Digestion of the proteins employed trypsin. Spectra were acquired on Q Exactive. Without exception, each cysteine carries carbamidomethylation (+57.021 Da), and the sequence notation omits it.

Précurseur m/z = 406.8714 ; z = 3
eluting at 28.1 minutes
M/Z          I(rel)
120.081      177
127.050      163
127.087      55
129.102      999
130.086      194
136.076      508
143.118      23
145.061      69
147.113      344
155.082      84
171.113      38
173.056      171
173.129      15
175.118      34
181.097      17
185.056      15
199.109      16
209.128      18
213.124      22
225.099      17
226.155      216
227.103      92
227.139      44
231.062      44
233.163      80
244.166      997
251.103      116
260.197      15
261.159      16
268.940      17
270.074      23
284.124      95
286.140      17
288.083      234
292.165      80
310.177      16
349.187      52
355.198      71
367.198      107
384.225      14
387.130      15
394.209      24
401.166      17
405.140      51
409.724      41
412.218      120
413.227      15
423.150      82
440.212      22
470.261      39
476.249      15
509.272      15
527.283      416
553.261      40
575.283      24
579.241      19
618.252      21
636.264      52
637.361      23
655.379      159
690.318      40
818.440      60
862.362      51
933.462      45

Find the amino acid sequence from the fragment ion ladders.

The precursor's neutral mass is 1217.592 Da, given m/z 406.8714 and charge 3+.

y ions in order from the C-terminus, measured from water plus a proton (19.018):
y1 147.113: +128.095 = K
y2 244.166: +97.053 = P
y4 470.261: +226.095 = tentatively E + P, order unknown
y5 527.283: +57.022 = G
y6 655.379: +128.096 = K
y7 818.440: +163.061 = Y
y8 933.462: +115.022 = D
From the last y ion up to MH+: 285.14 = tentatively E + R, or V + W, order unknown

Beginning at a proton (1.007), read the b ions from the N-terminus:
b2 171.113: +170.106 = tentatively A + V, or G + L/I, order unknown
b3 286.140: +115.027 = D
b4 401.166: +115.026 = D

That gives [170.106]DDYKG[226.095]PK; these steps do not settle the rest.

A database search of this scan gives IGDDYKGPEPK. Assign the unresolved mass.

The gap of 170.106 is IG, calculated 170.106.
The gap of 226.095 is PE, calculated 226.095.
Total: 1217.593 Da calculated, 1217.592 Da from the precursor.

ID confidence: 99%
Marked peaks: {"147.113": "y1", "244.166": "y2", "470.261": "y4", "527.283": "y5", "655.379": "y6", "818.440": "y7", "409.724": "y7^2+", "933.462": "y8", "553.261": "y10^2+", "171.113": "b2", "286.140": "b3", "401.166": "b4", "129.102": "y1-18", "130.086": "y1-17", "226.155": "y2-18", "227.139": "y2-17", "355.198": "y3-18", "509.272": "y5-18", "637.361": "y6-18", "143.118": "a2", "127.087": "int GP-28", "145.061": "int GD-28", "155.082": "int GP", "173.056": "int GD", "199.109": "int PE-28", "227.103": "int PE", "231.062": "int DD", "284.124": "int GPE", "288.083": "int GDD", "292.165": "int YK", "349.187": "int YKG", "412.218": "int KGPE", "136.076": "imm(Y)"}